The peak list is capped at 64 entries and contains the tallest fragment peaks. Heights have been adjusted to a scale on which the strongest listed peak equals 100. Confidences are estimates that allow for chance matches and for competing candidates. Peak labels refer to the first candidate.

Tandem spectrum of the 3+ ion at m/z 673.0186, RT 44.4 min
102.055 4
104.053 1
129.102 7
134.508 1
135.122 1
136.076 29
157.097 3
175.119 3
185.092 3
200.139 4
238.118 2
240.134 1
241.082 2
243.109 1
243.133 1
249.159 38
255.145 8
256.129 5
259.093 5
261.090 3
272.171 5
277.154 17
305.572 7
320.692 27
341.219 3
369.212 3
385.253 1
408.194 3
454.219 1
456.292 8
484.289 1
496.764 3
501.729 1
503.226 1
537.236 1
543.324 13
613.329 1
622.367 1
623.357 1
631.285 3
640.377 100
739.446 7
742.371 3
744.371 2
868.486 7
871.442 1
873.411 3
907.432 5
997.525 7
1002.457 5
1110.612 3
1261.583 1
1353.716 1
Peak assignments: 175.12 -> y1 +R | 272.17 -> y2 +P | 385.25 -> y3 +L | 456.29 -> y4 +A | 543.32 -> y5 +S | 640.38 -> y6 +P | 320.69 -> y6 2+ | 739.45 -> y7 +V | 868.49 -> y8 +E | 997.53 -> y9 +E | 1110.61 -> y10 +L | 277.15 -> b2 +LY | 408.19 -> b3 +M | 537.24 -> b4 +E | 907.43 -> b7 +KNQ | 454.22 -> b7 2+ | 255.15 -> y2-NH3 | 622.37 -> y6-H2O | 1261.58 -> b10-NH3 | 631.29 -> b10-NH3 2+ | 249.16 -> a2 | 157.10 -> internal PS-CO | 185.09 -> internal PS | 238.12 -> internal PSA-H2O | 241.08 -> internal EE-H2O | 243.11 -> internal NQ | 243.13 -> internal LE | 256.13 -> internal PSA | 259.09 -> internal EE | 261.09 -> internal ME | 369.21 -> internal PSAL | 484.29 -> internal KNQL | 503.23 -> internal MEKN | 102.06 -> imm E | 104.05 -> imm M | 136.08 -> imm Y
Best hit: LYMEKNQLEEVPSALPR (99%)
Mods: none
Molecular formula: C89H145N23O28S
Monoisotopic mass: 2016.0350 Da
Mass error: -0.5 ppm
Backbone bonds with an ion: 13 of 16
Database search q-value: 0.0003
Taxon: Mus musculus
Specificity: one end was not made by the enzyme

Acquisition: Species of origin: Mus musculus. Recorded for this sample: treatment: pulsed SILAC heavy lysine diet. Proteolysis: trypsin. Precursors were fragmented using HCD.